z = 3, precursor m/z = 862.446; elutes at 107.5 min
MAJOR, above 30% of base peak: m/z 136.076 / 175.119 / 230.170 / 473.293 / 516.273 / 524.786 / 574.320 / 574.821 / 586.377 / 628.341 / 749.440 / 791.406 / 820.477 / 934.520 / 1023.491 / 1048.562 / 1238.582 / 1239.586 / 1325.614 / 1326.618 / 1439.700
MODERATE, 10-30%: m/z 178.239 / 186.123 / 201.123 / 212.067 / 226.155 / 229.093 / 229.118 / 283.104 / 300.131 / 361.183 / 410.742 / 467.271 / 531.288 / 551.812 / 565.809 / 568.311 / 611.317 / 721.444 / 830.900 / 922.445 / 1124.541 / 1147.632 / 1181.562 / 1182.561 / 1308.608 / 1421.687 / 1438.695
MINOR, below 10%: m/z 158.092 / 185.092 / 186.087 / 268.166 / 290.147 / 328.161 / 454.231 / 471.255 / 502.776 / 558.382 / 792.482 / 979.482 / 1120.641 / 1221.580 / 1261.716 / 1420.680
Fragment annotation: y(6) = 628.341; b(3) = 586.377; Y immonium = 136.076; b(4) = 749.440; y(13) isotope = 1326.618; b(2) = 473.293; b(5) = 820.477; y(13) = 1325.614; y(1) = 175.119; b(7) 2+ = 524.786; b(8) 2+ isotope = 574.821; b(8) 2+ = 574.320; y(7) = 791.406; y(12) isotope = 1239.586; intact tag = 230.170; b(6) = 934.520; b(7)-NH3 2+ = 516.273; y(12) = 1238.582; b(7) = 1048.562; y(9) = 1023.491; y(8) = 922.445; y(14) = 1438.695; y(11) isotope = 1182.561; y(6)-NH3 = 611.317; a(4) = 721.444; b(8) = 1147.632; internal NN = 229.093; internal LS = 201.123; y(11) = 1181.562; y(3) = 361.183; b(5) 2+ = 410.742; b(8)-NH3 2+ = 565.809; y(10) = 1124.541; y(5) = 531.288; internal DL = 229.118; internal ANN = 300.131; internal NNV = 328.161; internal AN = 186.087; internal PGI = 268.166; y(2) = 290.147; internal PGIAD = 454.231; a(5) = 792.482; y(1)-NH3 = 158.092; a(3) = 558.382; y(14)-H2O = 1420.680
Assignment: K(tmt)DLYANNVLSGGTTMYPGIADR, probability 95%
Molecular formula: C110[13C]4H182N29[15N]O36S
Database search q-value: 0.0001
Order not shown by the fragments: K1-D2, G18-I19

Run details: Sample from Felis catus. The peptides come from proteins digested with trypsin. The data come from Orbitrap Fusion Lumos.